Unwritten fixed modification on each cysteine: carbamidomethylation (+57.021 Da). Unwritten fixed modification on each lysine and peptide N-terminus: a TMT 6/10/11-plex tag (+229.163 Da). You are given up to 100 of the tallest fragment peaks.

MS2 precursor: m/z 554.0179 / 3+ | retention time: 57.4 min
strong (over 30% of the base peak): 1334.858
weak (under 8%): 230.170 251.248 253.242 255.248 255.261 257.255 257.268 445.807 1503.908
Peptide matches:
1. KAQLQEQK | very low, 30%
2. KAQIQEQK | very low, 30%
Fragment annotation, taking the likeliest candidate: whole tag 230.170

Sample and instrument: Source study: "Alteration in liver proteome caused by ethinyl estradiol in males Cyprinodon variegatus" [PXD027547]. organism=Cyprinodon variegatus. Sample conditions: run type: fraction series; material: liver; sex: male; TMT mix: 5 ethinyl estradiol 100 ng/L pools and 5 solvent control (DMSO) pools; time: 7 days exposure. Protein cleavage by trypsin. Instrument | LTQ Orbitrap Elite.